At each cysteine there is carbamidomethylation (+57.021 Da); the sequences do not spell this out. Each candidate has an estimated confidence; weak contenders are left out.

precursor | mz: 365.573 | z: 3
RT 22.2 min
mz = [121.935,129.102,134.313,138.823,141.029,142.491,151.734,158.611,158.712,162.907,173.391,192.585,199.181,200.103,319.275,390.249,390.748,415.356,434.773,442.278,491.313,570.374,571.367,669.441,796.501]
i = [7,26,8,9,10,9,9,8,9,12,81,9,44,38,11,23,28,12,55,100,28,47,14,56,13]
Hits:
* LLAQVKPGIR, confident, 99%
PTMs: none | Molecular formula: C50H91N15O12 | Calculated monoisotopic mass: 1093.6972 Da | Bond coverage: 5 of 9 | From protein: D-3-phosphoglycerate dehydrogenase (serA, A0A0D8FW32) | Residues: 216-225 | Precursor neutral mass: 1093.697 Da
Assignments: 442.278 = y4, 570.374 = y5, 669.441 = y6, 434.773 = y8(2+), 491.313 = y9(2+), 199.181 = a2, 200.103 = AQ internal

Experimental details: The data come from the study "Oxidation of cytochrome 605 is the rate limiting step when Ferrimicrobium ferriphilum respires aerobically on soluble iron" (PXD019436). Sample organism: Ferrimicrobium acidiphilum DSM 19497. The sample: run type: fraction series; strain: DSM 19497; material: cells; fraction: basic reverse phase fraction 12. Proteins were subjected to digestion with trypsin. Instrument used: Orbitrap Fusion. Fragmentation used: HCD.